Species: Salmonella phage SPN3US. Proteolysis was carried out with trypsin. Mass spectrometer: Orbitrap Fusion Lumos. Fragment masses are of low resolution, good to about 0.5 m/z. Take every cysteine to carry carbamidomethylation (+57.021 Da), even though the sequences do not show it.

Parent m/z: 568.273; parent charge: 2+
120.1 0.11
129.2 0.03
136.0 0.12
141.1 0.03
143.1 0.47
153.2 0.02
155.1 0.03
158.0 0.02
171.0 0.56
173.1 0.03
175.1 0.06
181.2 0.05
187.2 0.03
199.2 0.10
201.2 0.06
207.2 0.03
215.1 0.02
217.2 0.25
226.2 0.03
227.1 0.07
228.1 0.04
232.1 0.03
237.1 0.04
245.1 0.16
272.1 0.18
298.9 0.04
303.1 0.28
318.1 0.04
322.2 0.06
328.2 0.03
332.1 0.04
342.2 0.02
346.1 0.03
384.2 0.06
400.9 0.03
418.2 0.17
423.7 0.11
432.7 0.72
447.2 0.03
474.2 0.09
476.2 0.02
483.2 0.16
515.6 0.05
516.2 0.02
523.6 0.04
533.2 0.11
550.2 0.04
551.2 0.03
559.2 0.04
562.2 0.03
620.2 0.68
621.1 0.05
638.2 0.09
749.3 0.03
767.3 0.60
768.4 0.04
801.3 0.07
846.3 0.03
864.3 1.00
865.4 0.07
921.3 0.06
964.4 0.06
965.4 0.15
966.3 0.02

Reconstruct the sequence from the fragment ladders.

Precursor record: m/z 568.273 | charge 2+ | neutral mass 1134.531 Da.

y ions, from the C-terminus, starting at water plus a proton (19.018):
y1 175.1: +156.1 = R
y2 232.1: +57.0 = G
y3 303.1: +71.0 = A
y4 418.2: +115.1 = D
y5 533.2: +115.0 = D
y6 620.2: +87.0 = S
y7 767.3: +147.1 = F
y8 864.3: +97.0 = P
y9 965.4: +101.1 = T
Subtract the last y ion from the whole peptide (MH+): 170.1 = tentatively A + V, or G + L/I, order unknown

The b ions, taken from the N-terminus, build up from a proton (1.007):
b2 171.0: +170.0 = tentatively A + V, or G + L/I, order unknown
b3 272.1: +101.1 = T
b5 516.2: +244.1 = tentatively D + E, or F + P, or L/I + M, or M(+15.99) + P, order unknown

Together the steps give [170.0]TPFSDDAGR, with each open stretch written as its mass.

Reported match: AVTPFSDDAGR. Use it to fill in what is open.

170.0: AV, 170.106 by calculation
Calculated mass 1134.531 Da; observed 1134.531 Da.

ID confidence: 99%
Explained peaks: 864.3 y(8); 432.7 y(8)++; 620.2 y(6); 767.3 y(7); 171.0 b(2); 143.1 a(2); 303.1 y(3); 272.1 b(3); 418.2 y(4); 483.2 y(9)++; 965.4 y(9); 120.1 F immonium; 533.2 y(5); 423.7 y(8)-H2O++; 474.2 y(9)-H2O++; 865.4 y(8) isotope; 175.1 y(1); 384.2 y(7)++; 621.1 y(6) isotope; 768.4 y(7) isotope; 749.3 y(7)-H2O; 232.1 y(2); 846.3 y(8)-H2O; 153.2 b(2)-H2O; 966.3 y(9) isotope; 215.1 y(2)-NH3; 516.2 b(5); 158.0 y(1)-NH3